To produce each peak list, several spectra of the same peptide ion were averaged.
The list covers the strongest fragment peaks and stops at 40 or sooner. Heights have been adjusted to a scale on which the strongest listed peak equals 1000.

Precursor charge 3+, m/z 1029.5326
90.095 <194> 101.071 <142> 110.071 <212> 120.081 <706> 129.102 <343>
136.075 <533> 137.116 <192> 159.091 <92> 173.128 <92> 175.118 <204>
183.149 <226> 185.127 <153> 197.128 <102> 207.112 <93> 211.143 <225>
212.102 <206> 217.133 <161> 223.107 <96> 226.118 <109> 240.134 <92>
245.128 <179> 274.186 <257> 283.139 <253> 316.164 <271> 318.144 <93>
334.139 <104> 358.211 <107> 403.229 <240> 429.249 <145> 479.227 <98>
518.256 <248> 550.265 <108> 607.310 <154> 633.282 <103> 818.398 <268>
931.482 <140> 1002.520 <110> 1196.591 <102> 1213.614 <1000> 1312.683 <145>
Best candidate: LPFAYAKDGISYTFSIVPNALGKDDEVR
Confidence: good, 90%
Not ruled out: -
Modifications: none
Elemental formula: C142H216N34O43
Bond coverage: 13 of 27
Protein: Formate acetyltransferase 1 (pflB, P09373)
Species: Escherichia coli
Residues whose order the peaks leave open: L1-P2, Y5-I16, P18-N19, G22-K23
Labelled peaks: 120.081 is imm(F) | 136.075 is imm(Y) | 175.118 is y1 | 183.149 is a2 | 185.127 is int AL | 197.128 is int VP | 211.143 is b2 | 212.102 is int PN | 217.133 is int PF-CO | 245.128 is int PF | 274.186 is y2 | 283.139 is int PNA | 316.164 is int PFA | 358.211 is b3 | 403.229 is y3 | 429.249 is b4 | 479.227 is int PFAY | 518.256 is y4 | 550.265 is int PFAYA | 607.310 is y11++ | 633.282 is y5 | 818.398 is y7 | 931.482 is y8 | 1002.520 is y9 | 1196.591 is y11-NH3 | 1213.614 is y11 | 1312.683 is y12

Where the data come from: Species: Escherichia coli. The method of fragmentation was HCD.